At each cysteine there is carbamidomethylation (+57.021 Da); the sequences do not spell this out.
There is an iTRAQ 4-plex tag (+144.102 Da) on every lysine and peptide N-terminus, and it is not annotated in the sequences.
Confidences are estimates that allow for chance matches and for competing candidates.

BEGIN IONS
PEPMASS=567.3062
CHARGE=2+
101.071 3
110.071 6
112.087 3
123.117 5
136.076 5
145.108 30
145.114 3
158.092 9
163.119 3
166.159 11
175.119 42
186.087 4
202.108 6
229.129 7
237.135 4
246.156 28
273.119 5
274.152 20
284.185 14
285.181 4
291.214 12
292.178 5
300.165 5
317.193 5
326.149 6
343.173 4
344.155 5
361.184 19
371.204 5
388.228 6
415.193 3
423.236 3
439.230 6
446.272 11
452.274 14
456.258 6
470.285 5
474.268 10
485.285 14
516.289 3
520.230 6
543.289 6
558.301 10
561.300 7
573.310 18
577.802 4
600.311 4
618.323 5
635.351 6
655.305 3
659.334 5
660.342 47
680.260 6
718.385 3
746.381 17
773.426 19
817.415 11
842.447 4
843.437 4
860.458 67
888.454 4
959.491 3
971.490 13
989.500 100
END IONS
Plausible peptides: {"ESLSGQAAAR": 0.99}
Theoretical neutral mass: 1132.5958 Da
Mass error: +1.8 ppm
Backbone bonds with an ion: 9 of 9
Protein's organism: Mus musculus
Annotation:
ion	m/z
imm Q	101.071
imm R-NH3	112.087
whole tag	145.108
y1-NH3+	158.092
y1+	175.119
internal GQ	186.087
y2-NH3+	229.129
y2+	246.156
internal SGQ	273.119
b1+	274.152
y3-NH3+	300.165
y3+	317.193
b2-H2O+	343.173
internal SGQA	344.155
b2+	361.184
y4-NH3+	371.204
y4+	388.228
a3+	446.272
b3-H2O+	456.258
b3+	474.268
y5+	516.289
b4-H2O+	543.289
precursor-H2O++	558.301
b4+	561.300
y6+	573.310
b5-H2O+	600.311
b5+	618.323
y7+	660.342
a6+	718.385
b6+	746.381
y8+	773.426
b7+	817.415
y9-H2O+	842.447
y9-NH3+	843.437
y9+	860.458
b8+	888.454
b9+	959.491

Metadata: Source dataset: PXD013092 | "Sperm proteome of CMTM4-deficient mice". Derived from Mus musculus. Experimental condition: material: sperm; itraq mix: Cmtm4 knockout and wild type. The digestion used trypsin. MS/MS acquired on Q Exactive.